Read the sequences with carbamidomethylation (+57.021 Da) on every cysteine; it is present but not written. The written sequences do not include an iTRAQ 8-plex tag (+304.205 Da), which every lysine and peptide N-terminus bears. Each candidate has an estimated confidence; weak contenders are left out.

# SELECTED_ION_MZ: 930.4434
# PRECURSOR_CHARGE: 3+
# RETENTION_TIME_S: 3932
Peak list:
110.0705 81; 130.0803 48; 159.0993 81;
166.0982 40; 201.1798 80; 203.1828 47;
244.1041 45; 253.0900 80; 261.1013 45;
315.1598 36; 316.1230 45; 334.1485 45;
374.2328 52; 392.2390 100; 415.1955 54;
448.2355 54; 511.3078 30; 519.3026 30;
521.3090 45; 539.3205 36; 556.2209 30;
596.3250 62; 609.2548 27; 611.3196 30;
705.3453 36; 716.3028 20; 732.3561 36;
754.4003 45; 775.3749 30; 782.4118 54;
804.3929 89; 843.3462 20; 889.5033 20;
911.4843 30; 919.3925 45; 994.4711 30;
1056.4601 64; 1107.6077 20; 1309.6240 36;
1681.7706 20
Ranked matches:
1. SFGWETLDSFMQHDVQELCR, probability 90%
Modifications: only the fixed ones
Theoretical neutral mass: 2788.2892 Da
Error: +6.9 ppm
Explained intensity: 33%
Bond coverage: 7 of 19
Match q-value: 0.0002
Organism: Rattus norvegicus
Residues the ladder does not order: E5-D14, Q16-E17, L18-R20
Peak assignments: 448.2355 is y3, 705.3453 is y5, 804.3929 is y6, 392.2390 is b1, 539.3205 is b2, 596.3250 is b3, 782.4118 is b4, 521.3090 is b2-18, 1309.6240 is b9-18, 110.0705 is immonium H

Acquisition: In terms of species, the sample is from Rattus norvegicus. Proteins were proteolysed with trypsin. Tandem mass spectra were obtained on TripleTOF 5600.